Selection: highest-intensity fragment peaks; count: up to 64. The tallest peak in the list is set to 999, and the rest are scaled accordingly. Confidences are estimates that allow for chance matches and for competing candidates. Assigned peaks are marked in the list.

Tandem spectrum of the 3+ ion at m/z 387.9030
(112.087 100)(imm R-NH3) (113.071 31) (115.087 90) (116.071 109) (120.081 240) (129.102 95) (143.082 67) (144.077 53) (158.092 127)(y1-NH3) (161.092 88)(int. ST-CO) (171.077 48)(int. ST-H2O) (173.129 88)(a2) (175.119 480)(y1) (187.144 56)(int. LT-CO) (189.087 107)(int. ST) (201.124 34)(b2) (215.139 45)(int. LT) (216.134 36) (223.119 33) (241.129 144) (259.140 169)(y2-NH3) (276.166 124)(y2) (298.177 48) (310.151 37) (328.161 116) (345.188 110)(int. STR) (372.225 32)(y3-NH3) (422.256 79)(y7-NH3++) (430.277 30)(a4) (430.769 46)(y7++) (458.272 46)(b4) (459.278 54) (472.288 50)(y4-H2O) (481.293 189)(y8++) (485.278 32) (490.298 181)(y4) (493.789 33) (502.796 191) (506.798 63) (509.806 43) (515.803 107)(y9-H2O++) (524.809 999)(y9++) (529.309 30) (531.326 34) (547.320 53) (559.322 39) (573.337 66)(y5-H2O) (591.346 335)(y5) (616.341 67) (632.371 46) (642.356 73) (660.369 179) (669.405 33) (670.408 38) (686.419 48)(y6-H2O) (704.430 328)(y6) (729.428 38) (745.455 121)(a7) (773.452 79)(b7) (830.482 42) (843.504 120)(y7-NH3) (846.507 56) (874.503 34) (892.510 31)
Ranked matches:
  ISTRLTTITR, secure
Mods: none; Monoisotopic mass: 1160.6877 Da; Error: -0.5 ppm; Explained intensity: 66%; Cleavages seen: 9 of 9; Residues the ladder does not order: none

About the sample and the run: Recorded for this sample: run type: standard. Fragmented using HCD. The sample consists of synthetic peptides.